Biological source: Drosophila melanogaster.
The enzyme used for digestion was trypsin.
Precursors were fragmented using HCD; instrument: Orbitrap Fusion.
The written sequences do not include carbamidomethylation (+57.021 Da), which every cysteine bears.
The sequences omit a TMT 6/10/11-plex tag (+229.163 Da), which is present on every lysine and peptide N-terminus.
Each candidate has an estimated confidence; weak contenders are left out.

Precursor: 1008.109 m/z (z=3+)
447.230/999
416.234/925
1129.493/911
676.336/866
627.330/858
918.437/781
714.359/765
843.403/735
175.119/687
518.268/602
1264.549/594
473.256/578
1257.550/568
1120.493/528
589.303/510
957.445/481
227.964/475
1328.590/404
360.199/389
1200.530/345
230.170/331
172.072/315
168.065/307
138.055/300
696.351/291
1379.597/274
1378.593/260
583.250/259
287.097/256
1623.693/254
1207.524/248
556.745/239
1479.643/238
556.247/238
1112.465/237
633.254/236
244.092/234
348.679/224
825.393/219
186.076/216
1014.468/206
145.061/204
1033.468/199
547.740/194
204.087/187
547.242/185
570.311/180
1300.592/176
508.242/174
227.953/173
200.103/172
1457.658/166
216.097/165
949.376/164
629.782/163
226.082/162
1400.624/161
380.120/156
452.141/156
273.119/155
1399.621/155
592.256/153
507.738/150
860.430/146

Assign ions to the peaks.
int(GS) (145.06), int(NG) (172.07), y1 (175.12), int(AGA) (200.10), int(TN) (216.10), int(EN-H2O) (226.08), intact tag (230.17), int(EN) (244.09), int(TNG) (273.12), int(NGD) (287.10), y3 (360.20), b2 (416.23), y4 (447.23), b3 (473.26), y5 (518.27), b4 (570.31), y6 (589.30), b5 (627.33), y7 (676.34), b6-H2O (696.35), b6 (714.36), b7-H2O (825.39), b7 (843.40), y9 (918.44), b8 (957.45), b9 (1014.47), y10 (1033.47), b10-NH3 (1112.47), y11 (1120.49), b10 (1129.49), b11 (1200.53), y12 (1207.52), b12 (1257.55), y13 (1264.55), a13 (1300.59), b13 (1328.59), y14 (1378.59), y14 isotope (1379.60), b14 (1399.62), b14 isotope (1400.62), y15 (1479.64), y17 (1623.69)

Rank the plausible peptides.
ADGPGSENGDAGAAGSTNGSSDNQSAASGQR (99%)

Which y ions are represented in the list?
y1, y3, y4, y5, y6, y7, y9, y10, y11, y12, y13, y14, y15 and y17.

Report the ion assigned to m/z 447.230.
What appears at m/z 447.230 is y4, namely the last 4 residues (SGQR), charge 1+.

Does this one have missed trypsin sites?
None.

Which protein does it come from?
RNA-binding protein squid (sqd, Q08473), residues 22 to 52.